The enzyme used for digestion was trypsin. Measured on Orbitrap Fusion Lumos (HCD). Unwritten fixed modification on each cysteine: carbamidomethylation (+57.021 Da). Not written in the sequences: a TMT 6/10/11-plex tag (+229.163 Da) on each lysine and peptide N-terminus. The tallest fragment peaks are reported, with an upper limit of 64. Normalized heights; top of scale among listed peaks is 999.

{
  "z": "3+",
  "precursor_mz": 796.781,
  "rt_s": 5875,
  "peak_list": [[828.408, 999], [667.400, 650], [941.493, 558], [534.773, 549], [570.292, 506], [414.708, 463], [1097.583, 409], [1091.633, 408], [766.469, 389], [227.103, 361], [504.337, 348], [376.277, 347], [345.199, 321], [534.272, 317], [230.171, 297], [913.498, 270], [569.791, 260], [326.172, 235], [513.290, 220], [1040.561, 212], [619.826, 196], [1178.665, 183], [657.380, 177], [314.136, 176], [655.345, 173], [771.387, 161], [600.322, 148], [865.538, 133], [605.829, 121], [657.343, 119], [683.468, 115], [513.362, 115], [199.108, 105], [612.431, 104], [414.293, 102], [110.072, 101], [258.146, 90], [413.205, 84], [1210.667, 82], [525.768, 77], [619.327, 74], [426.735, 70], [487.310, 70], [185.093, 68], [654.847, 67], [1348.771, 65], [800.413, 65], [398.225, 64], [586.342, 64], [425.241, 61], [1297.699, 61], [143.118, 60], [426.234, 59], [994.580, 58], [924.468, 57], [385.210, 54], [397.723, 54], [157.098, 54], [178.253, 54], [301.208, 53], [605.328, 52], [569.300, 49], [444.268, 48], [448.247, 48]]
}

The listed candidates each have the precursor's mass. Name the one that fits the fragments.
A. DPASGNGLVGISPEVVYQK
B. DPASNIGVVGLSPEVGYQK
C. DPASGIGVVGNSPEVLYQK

A - DPASGNGLVGISPEVVYQK.

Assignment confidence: 99%
Matched peaks: 157.098 (int. VG), 185.093 (int. SP), 199.108 (int. PE-CO), 227.103 (int. PE), 230.171 (whole tag), 258.146 (int. GIS), 314.136 (int. SPE), 326.172 (int. PEV), 345.199 (b1), 376.277 (y1), 413.205 (int. SPEV), 425.241 (int. PEVV), 487.310 (y2-NH3), 504.337 (y2), 513.290 (b3), 600.322 (b4), 657.343 (b5), 667.400 (y3), 766.469 (y4), 771.387 (b6), 800.413 (a7), 828.408 (b7), 865.538 (y5), 913.498 (a8), 924.468 (b8-NH3), 941.493 (b8), 994.580 (y6), 1040.561 (b9), 1091.633 (y7), 1097.583 (b10), 1178.665 (y8), 1210.667 (b11), 1297.699 (b12), 1348.771 (y10)